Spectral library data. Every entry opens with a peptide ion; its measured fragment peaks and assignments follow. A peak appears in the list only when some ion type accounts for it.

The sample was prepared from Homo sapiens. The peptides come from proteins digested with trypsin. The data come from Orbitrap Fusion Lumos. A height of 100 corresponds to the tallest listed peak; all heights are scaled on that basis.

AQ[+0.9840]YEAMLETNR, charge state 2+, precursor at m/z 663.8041
136.076 61 imm(Y); 173.092 26 a2; 175.119 11 y1; 201.087 48 b2; 215.139 4 int LE-CO
243.133 4 int LE; 265.118 23 int Q[+0.9840]Y-CO; 289.162 4 y2; 293.113 30 int Q[+0.9840]Y; 364.150 34 b3
390.209 20 y3; 404.146 4 int Q[+0.9840]YE-H2O; 422.153 5 int Q[+0.9840]YE; 475.182 5 b4-H2O; 493.192 9 b4
519.252 35 y4; 564.224 6 b5; 632.336 51 y5; 763.377 66 y6; 834.414 100 y7
945.445 6 y8-H2O; 963.456 52 y8; 1126.519 46 y9
Probability correct: 98%